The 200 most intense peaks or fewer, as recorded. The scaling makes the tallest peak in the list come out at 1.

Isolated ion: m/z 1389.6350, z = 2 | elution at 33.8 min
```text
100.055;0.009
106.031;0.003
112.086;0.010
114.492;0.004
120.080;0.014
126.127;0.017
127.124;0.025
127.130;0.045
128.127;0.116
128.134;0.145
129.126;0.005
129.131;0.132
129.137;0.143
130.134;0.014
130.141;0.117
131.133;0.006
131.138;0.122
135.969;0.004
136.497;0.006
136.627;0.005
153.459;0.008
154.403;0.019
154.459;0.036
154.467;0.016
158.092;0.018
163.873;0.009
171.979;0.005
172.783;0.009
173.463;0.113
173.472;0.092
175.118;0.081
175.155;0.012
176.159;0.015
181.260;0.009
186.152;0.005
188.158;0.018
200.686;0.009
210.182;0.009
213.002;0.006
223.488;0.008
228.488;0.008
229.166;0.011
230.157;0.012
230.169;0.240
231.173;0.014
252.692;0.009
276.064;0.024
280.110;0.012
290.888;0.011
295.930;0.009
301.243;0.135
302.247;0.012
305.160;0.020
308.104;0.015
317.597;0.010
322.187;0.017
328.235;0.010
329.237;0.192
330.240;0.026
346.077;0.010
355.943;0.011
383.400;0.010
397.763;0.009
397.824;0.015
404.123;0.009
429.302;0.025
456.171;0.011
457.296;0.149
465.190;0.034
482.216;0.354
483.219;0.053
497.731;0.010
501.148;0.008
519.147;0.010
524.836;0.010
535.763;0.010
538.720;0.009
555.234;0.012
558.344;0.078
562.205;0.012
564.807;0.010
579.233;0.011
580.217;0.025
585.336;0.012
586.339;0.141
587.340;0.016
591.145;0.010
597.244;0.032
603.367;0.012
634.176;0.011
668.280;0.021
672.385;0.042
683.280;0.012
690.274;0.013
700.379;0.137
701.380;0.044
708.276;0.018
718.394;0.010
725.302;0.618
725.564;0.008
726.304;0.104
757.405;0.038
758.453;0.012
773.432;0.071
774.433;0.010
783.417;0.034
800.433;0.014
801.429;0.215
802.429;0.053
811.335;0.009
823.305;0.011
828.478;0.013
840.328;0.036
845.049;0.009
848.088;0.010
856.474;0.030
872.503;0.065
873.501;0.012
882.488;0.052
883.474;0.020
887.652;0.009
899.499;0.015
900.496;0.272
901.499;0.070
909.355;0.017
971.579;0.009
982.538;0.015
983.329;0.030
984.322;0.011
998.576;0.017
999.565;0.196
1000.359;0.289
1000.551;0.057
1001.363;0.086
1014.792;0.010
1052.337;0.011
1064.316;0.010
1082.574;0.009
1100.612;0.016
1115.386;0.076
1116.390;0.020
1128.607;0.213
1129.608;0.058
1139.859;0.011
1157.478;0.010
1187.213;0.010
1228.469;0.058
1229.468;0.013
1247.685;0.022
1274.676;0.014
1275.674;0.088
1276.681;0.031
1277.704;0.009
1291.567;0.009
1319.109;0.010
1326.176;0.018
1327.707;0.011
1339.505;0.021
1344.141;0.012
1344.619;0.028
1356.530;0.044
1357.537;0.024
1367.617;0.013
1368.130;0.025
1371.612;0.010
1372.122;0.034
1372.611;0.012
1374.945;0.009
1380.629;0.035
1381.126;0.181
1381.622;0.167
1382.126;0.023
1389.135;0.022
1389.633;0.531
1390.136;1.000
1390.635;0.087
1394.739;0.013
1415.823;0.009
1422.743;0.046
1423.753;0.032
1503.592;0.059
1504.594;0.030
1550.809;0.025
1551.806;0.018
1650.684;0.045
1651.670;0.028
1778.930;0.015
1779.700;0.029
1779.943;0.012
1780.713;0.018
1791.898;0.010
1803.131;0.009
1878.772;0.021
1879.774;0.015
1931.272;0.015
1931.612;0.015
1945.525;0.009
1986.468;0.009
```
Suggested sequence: [+229.1629]-VQENTVVEFFQLDC[+57.0215]DGADC[+57.0215]FR, 0.99
Intensity explained: 84%; Cleavages seen: 20 of 20; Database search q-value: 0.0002; Organism: Chaetomium thermophilum; Order taken from the database: none
Fragment matches: 112.086 -> R-NH3 immonium | 120.080 -> F immonium | 126.127 -> tag reporter | 127.124 -> tag reporter | 127.130 -> tag reporter | 128.127 -> tag reporter | 128.134 -> tag reporter | 129.126 -> tag reporter | 129.131 -> tag reporter | 129.137 -> tag reporter | 130.134 -> tag reporter | 130.141 -> tag reporter | 131.133 -> tag reporter | 131.138 -> tag reporter | 158.092 -> y1-NH3 | 175.118 -> y1 | 230.169 -> intact tag | 231.173 -> intact tag 13C | 276.064 -> internal DC[+57.0215] | 280.110 -> internal C[+57.0215]F-CO | 301.243 -> a1 | 302.247 -> a1 13C | 305.160 -> y2-NH3 | 308.104 -> internal C[+57.0215]F | 322.187 -> y2 | 329.237 -> b1 | 330.240 -> b1 13C | 404.123 -> internal C[+57.0215]DGA | 429.302 -> a2 | 457.296 -> b2 | 465.190 -> y3-NH3 | 482.216 -> y3 | 483.219 -> y3 13C | 558.344 -> a3 | 579.233 -> y4-H2O | 580.217 -> y4-NH3 | 586.339 -> b3 | 587.340 -> b3 13C | 597.244 -> y4 | 668.280 -> y5 | 672.385 -> a4 | 700.379 -> b4 | 701.380 -> b4 13C | 708.276 -> y6-NH3 | 725.302 -> y6 | 726.304 -> y6 13C | 773.432 -> a5 | 774.433 -> a5 13C | 783.417 -> b5-H2O | 801.429 -> b5 | 802.429 -> b5 13C | 823.305 -> y7-NH3 | 840.328 -> y7 | 872.503 -> a6 | 873.501 -> a6 13C | 882.488 -> b6-H2O | 883.474 -> b6-NH3 | 900.496 -> b6 | 901.499 -> b6 13C | 982.538 -> b7-NH3 | 983.329 -> y8-NH3 | 999.565 -> b7 | 1000.359 -> y8 | 1001.363 -> y8 13C | 1100.612 -> a8 | 1115.386 -> y9 | 1116.390 -> y9 13C | 1128.607 -> b8 | 1129.608 -> b8 13C | 1228.469 -> y10 | 1229.468 -> y10 13C | 1247.685 -> a9 | 1275.674 -> b9 | 1276.681 -> b9 13C | 1339.505 -> y11-NH3 | 1356.530 -> y11 | 1357.537 -> y11 13C | 1380.629 -> parent-H2O++ | 1381.126 -> parent-NH3++ | 1381.622 -> parent-NH3++ 13C | 1382.126 -> parent-NH3++ 13C2 | 1389.633 -> parent++ | 1390.136 -> parent++ 13C | 1390.635 -> parent++ 13C2 | 1422.743 -> b10 | 1423.753 -> b10 13C | 1503.592 -> y12 | 1504.594 -> y12 13C | 1550.809 -> b11 | 1551.806 -> b11 13C | 1779.700 -> y14 | 1780.713 -> y14 13C | 1878.772 -> y15 | 1879.774 -> y15 13C

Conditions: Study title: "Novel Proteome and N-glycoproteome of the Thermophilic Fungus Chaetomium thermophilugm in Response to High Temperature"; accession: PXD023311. Organism(s): Thermochaetoides thermophila. The sample: strain: CGMCC 3.17990; material: mycelium; medium: CCM medium; time: 3 days growth; temperature: 30, 50 and 55 °C mixed in one TMT set; fraction: 10. Digestion enzyme: trypsin. Spectra from Q Exactive Plus, fragmentation method HCD.